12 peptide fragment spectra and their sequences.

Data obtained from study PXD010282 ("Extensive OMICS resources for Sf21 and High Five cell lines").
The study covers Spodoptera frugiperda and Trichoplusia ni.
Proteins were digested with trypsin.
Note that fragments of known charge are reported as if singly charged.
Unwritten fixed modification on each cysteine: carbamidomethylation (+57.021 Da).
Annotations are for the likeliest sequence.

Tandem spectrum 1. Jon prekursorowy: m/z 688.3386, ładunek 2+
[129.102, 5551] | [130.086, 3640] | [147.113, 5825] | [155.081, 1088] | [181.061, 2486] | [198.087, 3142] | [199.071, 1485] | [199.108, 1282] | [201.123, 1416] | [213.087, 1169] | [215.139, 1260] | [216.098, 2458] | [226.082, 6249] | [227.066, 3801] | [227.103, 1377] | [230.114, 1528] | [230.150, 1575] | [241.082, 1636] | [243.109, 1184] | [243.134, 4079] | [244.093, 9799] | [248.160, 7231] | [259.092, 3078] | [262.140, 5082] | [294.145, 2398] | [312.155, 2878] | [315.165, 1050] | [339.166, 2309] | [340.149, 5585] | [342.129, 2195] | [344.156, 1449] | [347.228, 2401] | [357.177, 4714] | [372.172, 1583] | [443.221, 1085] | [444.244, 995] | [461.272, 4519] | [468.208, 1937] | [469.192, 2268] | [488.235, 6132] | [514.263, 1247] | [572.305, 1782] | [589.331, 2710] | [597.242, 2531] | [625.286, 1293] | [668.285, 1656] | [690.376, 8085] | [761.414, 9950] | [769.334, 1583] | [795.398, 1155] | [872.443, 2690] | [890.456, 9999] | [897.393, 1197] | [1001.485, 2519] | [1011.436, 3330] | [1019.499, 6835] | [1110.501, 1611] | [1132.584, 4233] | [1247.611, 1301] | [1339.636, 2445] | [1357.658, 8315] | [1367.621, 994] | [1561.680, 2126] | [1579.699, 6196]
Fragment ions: 129.10 = y1-H2O+, 130.09 = y1-NH3+, 147.11 = y1+, 201.12 = internal VT, 215.14 = internal LE-CO, 216.10 = a2+, 226.08 = b2-H2O+, 227.07 = b2-NH3+, 230.11 = internal TQ, 230.15 = y2-H2O+, 241.08 = internal EE-H2O, 243.11 = internal QN, 243.13 = internal LE, 244.09 = b2+, 248.16 = y2+, 259.09 = internal EE, 315.17 = internal NVT, 339.17 = b3-H2O+, 340.15 = b3-NH3+, 344.16 = internal TQN, 347.23 = y3+, 357.18 = b3+, 443.22 = internal TQNV, 444.24 = y4-NH3+, 461.27 = y4+, 468.21 = b4-H2O+, 469.19 = b4-NH3+, 572.31 = y5-NH3+, 589.33 = y5+, 668.29 = b6-H2O+, 690.38 = y6+, 761.41 = y7+, 769.33 = b7-H2O+, 872.44 = y8-H2O+, 890.46 = y8+, 897.39 = b8-H2O+, 1001.49 = y9-H2O+, 1011.44 = b9-H2O+, 1019.50 = y9+, 1110.50 = b10-H2O+, 1132.58 = y10+, 1247.61 = y11+
Leading candidate: QDLEEATQNVTK
Certainty: 0.99

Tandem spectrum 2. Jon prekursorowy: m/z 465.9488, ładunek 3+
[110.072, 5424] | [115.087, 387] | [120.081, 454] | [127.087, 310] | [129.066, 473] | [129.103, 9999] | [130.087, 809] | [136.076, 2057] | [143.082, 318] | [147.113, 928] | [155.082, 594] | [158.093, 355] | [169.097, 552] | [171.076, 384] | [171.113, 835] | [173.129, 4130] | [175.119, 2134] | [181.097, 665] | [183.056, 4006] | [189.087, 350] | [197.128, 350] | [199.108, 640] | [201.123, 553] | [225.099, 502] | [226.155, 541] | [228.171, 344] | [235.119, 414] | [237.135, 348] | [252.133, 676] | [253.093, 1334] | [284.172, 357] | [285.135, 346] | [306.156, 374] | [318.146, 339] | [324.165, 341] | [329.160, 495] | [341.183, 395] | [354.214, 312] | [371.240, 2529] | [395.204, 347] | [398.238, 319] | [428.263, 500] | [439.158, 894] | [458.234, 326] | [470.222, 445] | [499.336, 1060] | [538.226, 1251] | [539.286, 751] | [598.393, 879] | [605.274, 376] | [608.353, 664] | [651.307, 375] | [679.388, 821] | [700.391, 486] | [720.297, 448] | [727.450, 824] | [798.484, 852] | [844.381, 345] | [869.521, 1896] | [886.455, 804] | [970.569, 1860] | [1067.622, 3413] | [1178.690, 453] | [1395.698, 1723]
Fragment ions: 158.09 = y1-NH3+, 173.13 = a2+, 175.12 = y1+, 201.12 = b2+, 341.18 = internal PTAA, 354.21 = y3-NH3+, 371.24 = y3+, 398.24 = internal KPTA, 470.22 = internal PTAAE, 499.34 = y4+, 727.45 = y6+, 798.48 = y7+, 869.52 = y8+, 970.57 = y9+, 1067.62 = y10+, 1178.69 = y11-NH3+
Leading candidate: TVKPTAAEVKPVR
Certainty: 0.99

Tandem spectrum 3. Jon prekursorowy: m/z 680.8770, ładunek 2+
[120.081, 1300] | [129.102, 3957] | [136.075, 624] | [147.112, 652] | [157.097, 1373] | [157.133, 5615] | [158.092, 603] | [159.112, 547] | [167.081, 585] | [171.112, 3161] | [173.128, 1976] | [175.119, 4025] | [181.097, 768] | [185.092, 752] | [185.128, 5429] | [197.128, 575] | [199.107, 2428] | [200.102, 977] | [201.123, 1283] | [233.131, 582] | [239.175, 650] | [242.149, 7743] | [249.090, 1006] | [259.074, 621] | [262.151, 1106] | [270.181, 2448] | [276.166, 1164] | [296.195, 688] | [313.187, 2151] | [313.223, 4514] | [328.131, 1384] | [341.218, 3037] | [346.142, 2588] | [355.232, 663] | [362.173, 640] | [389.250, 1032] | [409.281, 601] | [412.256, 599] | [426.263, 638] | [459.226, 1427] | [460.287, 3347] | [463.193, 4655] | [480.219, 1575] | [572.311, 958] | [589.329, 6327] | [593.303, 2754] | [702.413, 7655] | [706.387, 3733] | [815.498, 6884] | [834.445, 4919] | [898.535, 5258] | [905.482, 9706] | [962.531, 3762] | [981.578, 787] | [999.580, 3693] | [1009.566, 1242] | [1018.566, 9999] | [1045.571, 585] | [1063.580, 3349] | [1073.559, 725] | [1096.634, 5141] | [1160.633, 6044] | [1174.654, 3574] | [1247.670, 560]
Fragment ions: 158.09 = y1-NH3+, 173.13 = a2+, 175.12 = y1+, 201.12 = b2+, 270.18 = a3+, 276.17 = y2+, 328.13 = internal PTM(+15.99)-H2O, 346.14 = internal PTM(+15.99), 362.17 = internal TM(+15.99)L, 389.25 = y3+, 459.23 = internal PTM(+15.99)L, 460.29 = y4+, 572.31 = internal PTM(+15.99)LL, 589.33 = y5+, 702.41 = y6+, 815.50 = y7+, 898.54 = y8-CH4SO+, 962.53 = y8+, 999.58 = y9-CH4SO+, 1045.57 = y9-H2O+, 1063.58 = y9+, 1096.63 = y10-CH4SO+, 1160.63 = y10+, 1247.67 = y11+
Leading candidate: LSPTM(+15.99)LLEALTR
Certainty: 0.99

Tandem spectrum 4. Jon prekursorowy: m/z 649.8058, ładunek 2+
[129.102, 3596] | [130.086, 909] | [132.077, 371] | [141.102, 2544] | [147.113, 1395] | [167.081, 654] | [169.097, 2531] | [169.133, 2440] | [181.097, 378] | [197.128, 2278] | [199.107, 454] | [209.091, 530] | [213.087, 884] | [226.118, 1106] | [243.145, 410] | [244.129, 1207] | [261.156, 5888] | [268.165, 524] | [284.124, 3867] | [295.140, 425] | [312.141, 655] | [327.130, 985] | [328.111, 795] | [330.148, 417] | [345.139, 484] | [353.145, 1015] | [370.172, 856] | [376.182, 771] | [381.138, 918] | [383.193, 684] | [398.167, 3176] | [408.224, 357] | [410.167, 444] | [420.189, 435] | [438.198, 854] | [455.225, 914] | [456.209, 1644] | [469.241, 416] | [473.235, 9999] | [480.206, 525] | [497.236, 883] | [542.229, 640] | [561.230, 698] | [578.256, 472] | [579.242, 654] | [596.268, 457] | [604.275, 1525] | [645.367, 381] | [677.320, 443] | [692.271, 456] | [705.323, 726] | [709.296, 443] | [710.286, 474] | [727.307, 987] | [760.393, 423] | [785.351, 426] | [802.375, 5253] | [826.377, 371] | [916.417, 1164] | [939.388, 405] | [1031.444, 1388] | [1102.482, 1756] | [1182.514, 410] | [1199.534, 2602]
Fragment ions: 129.10 = y1-H2O+, 130.09 = y1-NH3+, 141.10 = internal PA-CO, 147.11 = y1+, 169.10 = internal PA, 169.13 = a2+, 181.10 = internal PT-H2O, 197.13 = b2+, 199.11 = internal PT, 213.09 = internal PD, 243.15 = y2-H2O+, 244.13 = y2-NH3+, 261.16 = y2+, 268.17 = b3+, 284.12 = internal PAD, 327.13 = internal DNP, 330.15 = internal PTM, 376.18 = y3+, 383.19 = b4+, 398.17 = internal PADN, 455.23 = y4-H2O+, 456.21 = y4-NH3+, 469.24 = a5+, 473.24 = y4+, 480.21 = b5-NH3+, 497.24 = b5+, 542.23 = internal PTMPD, 596.27 = internal PADNPT, 604.28 = y5+, 677.32 = b7-H2O+, 705.32 = y6+, 785.35 = y7-NH3+, 802.38 = y7+, 826.38 = b8+, 916.42 = y8+, 1031.44 = y9+, 1102.48 = y10+, 1182.51 = y11-NH3+, 1199.53 = y11+
Leading candidate: VPADNPTMPDNK
Certainty: 0.99

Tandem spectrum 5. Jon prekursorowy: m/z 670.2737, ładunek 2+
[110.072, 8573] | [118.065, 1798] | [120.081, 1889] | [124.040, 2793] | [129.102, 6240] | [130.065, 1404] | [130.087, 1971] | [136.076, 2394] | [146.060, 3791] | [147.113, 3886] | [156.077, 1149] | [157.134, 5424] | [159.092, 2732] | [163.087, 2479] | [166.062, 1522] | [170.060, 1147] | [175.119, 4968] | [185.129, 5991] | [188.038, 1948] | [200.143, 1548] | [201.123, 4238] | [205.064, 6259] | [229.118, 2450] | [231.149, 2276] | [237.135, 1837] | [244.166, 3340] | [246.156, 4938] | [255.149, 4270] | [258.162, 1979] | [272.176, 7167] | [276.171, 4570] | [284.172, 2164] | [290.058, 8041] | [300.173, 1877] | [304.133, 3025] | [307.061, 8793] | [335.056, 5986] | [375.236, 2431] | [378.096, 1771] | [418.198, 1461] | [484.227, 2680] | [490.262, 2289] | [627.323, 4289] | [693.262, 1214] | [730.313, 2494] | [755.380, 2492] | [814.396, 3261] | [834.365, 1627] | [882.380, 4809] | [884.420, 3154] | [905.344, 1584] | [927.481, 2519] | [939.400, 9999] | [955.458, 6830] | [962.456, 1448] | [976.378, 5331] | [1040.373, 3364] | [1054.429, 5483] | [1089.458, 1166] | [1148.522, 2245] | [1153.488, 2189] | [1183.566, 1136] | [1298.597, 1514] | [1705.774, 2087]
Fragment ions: 159.09 = immonium W, 175.12 = y1+, 246.16 = y2+, 272.18 = a2+, 300.17 = b2+, 418.20 = y4+, 693.26 = y6+, 905.34 = y8-CH4SO+, 976.38 = y9-CH4SO+, 1040.37 = y9+, 1089.46 = y10-CH4SO+
Leading candidate: WLAEM(+15.99)CDGDAR
Certainty: 0.90

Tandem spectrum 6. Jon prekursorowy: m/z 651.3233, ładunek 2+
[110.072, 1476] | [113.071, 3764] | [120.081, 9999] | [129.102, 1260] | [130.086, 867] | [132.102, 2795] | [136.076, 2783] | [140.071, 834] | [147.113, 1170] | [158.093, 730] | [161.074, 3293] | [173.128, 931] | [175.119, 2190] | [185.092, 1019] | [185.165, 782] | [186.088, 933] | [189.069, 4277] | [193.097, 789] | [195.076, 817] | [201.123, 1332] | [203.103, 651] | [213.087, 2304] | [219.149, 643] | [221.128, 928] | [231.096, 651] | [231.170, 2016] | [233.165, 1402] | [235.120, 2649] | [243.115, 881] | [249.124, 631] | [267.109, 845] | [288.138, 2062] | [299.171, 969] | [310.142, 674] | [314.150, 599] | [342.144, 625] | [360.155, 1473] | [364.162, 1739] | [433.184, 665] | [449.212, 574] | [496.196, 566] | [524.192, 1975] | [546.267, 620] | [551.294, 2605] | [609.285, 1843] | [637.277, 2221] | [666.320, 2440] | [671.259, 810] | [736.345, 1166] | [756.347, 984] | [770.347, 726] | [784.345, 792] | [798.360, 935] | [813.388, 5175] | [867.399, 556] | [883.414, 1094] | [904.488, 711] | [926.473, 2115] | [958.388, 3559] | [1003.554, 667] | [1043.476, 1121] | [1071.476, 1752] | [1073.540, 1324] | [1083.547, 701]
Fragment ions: 110.07 = immonium H, 120.08 = immonium F, 132.10 = y1+, 161.07 = a2+, 189.07 = b2+, 231.17 = y2+, 288.14 = b3+, 364.16 = internal PHE, 524.19 = internal PHEC, 637.28 = internal PHECI, 736.35 = internal PHECIV, 798.36 = b7+, 958.39 = b8+, 1043.48 = a9+, 1071.48 = b9+
Leading candidate: GMVFPHECIVI
Certainty: 0.99

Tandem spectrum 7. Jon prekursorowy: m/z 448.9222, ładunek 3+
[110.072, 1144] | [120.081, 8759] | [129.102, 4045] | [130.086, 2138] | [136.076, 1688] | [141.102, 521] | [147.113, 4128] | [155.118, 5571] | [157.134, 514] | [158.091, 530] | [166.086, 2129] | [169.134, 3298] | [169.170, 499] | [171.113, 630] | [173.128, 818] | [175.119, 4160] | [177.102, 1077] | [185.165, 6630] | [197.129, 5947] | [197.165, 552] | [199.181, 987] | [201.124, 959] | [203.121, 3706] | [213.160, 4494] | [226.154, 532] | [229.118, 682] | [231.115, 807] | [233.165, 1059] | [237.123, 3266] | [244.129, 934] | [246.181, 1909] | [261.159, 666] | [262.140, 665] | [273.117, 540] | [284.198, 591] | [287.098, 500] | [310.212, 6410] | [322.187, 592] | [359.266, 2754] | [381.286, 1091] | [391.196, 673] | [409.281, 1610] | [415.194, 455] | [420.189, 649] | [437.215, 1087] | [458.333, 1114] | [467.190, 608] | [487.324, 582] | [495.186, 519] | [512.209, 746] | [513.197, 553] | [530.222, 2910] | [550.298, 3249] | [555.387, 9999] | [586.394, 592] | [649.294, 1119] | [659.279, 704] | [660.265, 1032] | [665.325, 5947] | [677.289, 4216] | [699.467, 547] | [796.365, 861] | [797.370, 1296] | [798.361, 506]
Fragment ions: 120.08 = immonium F, 129.10 = y1-H2O+, 130.09 = y1-NH3+, 147.11 = y1+, 244.13 = b2+, 246.18 = y2+, 287.10 = internal DNG, 310.21 = internal IPV, 359.27 = y3+, 409.28 = internal PVLV, 415.19 = b4+, 458.33 = y4+, 512.21 = b5-H2O+, 513.20 = b5-NH3+, 530.22 = b5+, 550.30 = b10++, 555.39 = y5+, 649.29 = a6+, 659.28 = b6-H2O+, 660.27 = b6-NH3+, 677.29 = b6+
Leading candidate: KDNGDFIPVLVK
Certainty: 0.99

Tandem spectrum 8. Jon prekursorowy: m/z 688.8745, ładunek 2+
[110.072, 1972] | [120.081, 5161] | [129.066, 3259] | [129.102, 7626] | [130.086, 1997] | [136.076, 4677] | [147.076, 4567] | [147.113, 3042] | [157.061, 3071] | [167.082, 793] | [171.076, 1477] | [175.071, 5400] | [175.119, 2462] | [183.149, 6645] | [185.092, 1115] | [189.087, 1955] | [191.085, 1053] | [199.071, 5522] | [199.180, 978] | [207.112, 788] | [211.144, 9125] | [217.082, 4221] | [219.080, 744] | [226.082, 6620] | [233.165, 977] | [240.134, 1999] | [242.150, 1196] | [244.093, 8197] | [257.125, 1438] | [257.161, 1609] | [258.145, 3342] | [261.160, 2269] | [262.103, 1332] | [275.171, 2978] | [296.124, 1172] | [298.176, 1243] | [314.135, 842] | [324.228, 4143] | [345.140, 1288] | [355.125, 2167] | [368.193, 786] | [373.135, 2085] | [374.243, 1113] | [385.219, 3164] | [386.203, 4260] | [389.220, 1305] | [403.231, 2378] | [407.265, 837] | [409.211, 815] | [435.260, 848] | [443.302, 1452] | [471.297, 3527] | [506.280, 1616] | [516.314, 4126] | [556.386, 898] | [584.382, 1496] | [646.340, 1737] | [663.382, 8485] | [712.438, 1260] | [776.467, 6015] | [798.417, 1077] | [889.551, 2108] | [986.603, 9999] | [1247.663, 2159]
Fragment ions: 120.08 = immonium F, 129.10 = y1-H2O+, 130.09 = y1-NH3+, 147.08 = a2+, 147.11 = y1+, 157.06 = b2-H2O+, 175.07 = b2+, 183.15 = internal PL-CO, 189.09 = internal SE-CO, 199.07 = internal SE-H2O, 211.14 = internal PL, 217.08 = internal SE, 233.17 = internal IF-CO, 242.15 = internal LQ, 244.09 = b3-H2O+, 257.13 = internal QQ, 257.16 = y2-H2O+, 258.15 = y2-NH3+, 261.16 = internal IF, 262.10 = b3+, 275.17 = y2+, 296.12 = internal SEP-H2O, 314.14 = internal SEP, 324.23 = internal PLI, 373.14 = b4-H2O+, 374.24 = internal LIF, 385.22 = y3-H2O+, 386.20 = y3-NH3+, 389.22 = internal FLQ, 403.23 = y3+, 471.30 = internal PLIF, 516.31 = y4+, 584.38 = internal PLIFL, 663.38 = y5+, 712.44 = internal PLIFLQ, 776.47 = y6+, 889.55 = y7+, 986.60 = y8+
Leading candidate: SSSEPLIFLQQK
Certainty: 0.99

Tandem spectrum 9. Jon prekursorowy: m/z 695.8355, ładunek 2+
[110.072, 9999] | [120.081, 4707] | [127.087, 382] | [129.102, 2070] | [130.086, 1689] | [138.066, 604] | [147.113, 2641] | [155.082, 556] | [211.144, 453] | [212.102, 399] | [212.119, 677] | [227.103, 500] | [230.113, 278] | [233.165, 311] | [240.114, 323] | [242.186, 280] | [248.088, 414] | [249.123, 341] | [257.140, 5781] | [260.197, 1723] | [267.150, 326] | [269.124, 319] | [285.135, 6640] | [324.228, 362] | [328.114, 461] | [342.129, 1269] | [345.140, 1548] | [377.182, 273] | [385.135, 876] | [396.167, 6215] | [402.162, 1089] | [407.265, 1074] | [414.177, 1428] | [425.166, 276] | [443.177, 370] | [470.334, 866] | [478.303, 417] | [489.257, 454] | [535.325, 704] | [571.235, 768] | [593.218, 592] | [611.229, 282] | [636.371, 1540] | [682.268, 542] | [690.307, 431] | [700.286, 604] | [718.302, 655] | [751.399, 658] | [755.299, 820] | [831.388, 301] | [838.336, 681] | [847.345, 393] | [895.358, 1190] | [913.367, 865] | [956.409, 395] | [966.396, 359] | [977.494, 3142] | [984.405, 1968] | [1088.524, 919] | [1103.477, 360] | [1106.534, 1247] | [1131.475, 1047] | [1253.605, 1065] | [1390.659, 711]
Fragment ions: 110.07 = immonium H, 120.08 = immonium F, 129.10 = y1-H2O+, 130.09 = y1-NH3+, 147.11 = y1+, 212.10 = internal TGA-H2O, 227.10 = internal EP, 230.11 = internal TGA, 242.19 = y2-H2O+, 257.14 = a2+, 260.20 = y2+, 285.14 = b2+, 342.13 = internal PED, 345.14 = internal DTGA, 377.18 = internal TGAF, 396.17 = b3-H2O+, 407.27 = y3+, 414.18 = b3+, 443.18 = internal PEDT, 478.30 = y4+, 535.33 = y5+, 571.24 = internal PEDTGA, 636.37 = y6+, 751.40 = y7+, 755.30 = b6+, 838.34 = b7-H2O+, 895.36 = b8-H2O+, 913.37 = b8+, 956.41 = a9+, 966.40 = b9-H2O+, 977.49 = y9+, 984.41 = b9+, 1088.52 = y10-H2O+, 1103.48 = a10+, 1106.53 = y10+, 1131.48 = b10+, 1253.61 = y11+, 1390.66 = prec+
Leading candidate: HFEPEDTGAFLK
Certainty: 0.99

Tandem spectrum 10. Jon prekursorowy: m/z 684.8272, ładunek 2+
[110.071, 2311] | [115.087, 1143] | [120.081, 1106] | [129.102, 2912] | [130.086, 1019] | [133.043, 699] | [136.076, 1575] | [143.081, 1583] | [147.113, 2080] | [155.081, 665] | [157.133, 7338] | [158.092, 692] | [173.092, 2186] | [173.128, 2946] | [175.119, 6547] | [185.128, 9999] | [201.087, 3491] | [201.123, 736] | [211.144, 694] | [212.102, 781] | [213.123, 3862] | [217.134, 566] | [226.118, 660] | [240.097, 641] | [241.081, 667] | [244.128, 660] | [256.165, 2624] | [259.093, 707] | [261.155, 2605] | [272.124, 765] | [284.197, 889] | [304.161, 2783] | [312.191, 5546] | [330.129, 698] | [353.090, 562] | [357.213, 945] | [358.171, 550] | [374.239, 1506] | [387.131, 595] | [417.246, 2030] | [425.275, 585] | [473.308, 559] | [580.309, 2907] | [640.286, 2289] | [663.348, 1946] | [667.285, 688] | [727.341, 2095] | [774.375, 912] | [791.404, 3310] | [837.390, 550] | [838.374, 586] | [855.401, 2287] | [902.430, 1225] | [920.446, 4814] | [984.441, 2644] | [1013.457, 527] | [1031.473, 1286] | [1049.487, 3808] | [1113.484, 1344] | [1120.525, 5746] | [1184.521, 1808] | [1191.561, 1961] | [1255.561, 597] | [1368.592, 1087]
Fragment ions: 136.08 = immonium Y, 157.13 = a2+, 158.09 = y1-NH3+, 175.12 = y1+, 185.13 = b2+, 256.17 = b3+, 272.12 = internal AAE, 304.16 = y2+, 330.13 = internal AEE, 417.25 = y3+, 580.31 = y4+, 663.35 = y5-CH4SO+, 727.34 = y5+, 791.40 = y6-CH4SO+, 837.39 = y6-H2O+, 838.37 = y6-NH3+, 855.40 = y6+, 920.45 = y7-CH4SO+, 984.44 = y7+, 1049.49 = y8-CH4SO+, 1113.48 = y8+, 1120.53 = y9-CH4SO+, 1184.52 = y9+, 1191.56 = y10-CH4SO+, 1255.56 = y10+
Leading candidate: LAAEEQM(+15.99)YLER
Certainty: 0.99

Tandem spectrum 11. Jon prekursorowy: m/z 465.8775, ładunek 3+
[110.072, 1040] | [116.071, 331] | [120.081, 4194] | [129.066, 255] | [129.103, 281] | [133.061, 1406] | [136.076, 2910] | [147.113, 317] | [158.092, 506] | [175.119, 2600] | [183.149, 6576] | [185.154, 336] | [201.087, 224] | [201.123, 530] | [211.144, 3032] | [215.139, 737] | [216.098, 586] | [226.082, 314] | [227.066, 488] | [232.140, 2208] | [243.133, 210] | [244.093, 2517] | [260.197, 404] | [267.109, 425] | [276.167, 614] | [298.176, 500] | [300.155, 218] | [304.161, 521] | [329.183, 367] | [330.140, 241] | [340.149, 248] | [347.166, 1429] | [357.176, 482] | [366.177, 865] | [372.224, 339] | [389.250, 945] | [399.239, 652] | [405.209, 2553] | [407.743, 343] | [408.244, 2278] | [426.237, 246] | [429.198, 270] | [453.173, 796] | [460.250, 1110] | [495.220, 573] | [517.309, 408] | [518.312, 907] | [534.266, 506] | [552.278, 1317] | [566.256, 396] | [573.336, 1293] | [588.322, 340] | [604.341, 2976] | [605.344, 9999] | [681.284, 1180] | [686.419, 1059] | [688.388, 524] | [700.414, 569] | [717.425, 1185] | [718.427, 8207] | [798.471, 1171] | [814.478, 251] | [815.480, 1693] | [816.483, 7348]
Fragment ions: 110.07 = immonium H, 120.08 = immonium F, 136.08 = immonium Y, 158.09 = y1-NH3+, 175.12 = y1+, 201.12 = a2+, 304.16 = y2+, 366.18 = b3+, 405.21 = y3+, 453.17 = internal HEAD, 495.22 = b4+, 534.27 = y4-H2O+, 552.28 = y4+, 566.26 = b5+, 681.28 = b6+
Leading candidate: DIHEADYFTER
Certainty: 0.99

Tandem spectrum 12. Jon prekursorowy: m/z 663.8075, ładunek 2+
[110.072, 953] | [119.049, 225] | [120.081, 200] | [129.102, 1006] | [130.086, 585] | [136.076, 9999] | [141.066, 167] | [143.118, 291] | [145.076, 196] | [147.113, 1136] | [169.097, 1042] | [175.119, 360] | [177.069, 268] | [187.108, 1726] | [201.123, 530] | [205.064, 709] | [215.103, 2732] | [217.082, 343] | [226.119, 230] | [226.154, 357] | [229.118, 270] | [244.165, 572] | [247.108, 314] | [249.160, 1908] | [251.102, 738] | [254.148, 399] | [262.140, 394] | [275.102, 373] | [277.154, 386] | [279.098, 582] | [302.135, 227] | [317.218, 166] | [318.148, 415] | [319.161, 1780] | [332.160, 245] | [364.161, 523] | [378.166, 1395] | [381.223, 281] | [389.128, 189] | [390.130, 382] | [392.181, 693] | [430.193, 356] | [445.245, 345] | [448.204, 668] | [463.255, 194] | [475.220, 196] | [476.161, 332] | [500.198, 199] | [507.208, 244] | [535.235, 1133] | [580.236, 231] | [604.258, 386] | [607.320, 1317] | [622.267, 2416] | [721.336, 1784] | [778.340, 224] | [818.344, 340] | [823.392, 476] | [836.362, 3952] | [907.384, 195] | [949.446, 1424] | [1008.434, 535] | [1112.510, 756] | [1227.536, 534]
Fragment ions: 129.10 = y1-H2O+, 130.09 = y1-NH3+, 136.08 = immonium Y, 147.11 = y1+, 187.11 = a2+, 201.12 = internal ID-CO, 215.10 = b2+, 217.08 = internal SE, 229.12 = internal ID, 249.16 = internal YI-CO, 251.10 = internal DY-CO, 262.14 = y2+, 277.15 = internal YI, 279.10 = internal DY, 302.14 = y3-NH3+, 319.16 = y3+, 378.17 = b3+, 389.13 = internal SEGD, 392.18 = internal DYI, 430.19 = y4-H2O+, 448.20 = y4+, 507.21 = internal DYID, 535.24 = y5+, 604.26 = y6-H2O+, 622.27 = y6+, 721.34 = y7+, 836.36 = y8+, 949.45 = y9+, 1112.51 = y10+, 1227.54 = y11+
Leading candidate: VDYIDVSSEGDK
Certainty: 0.99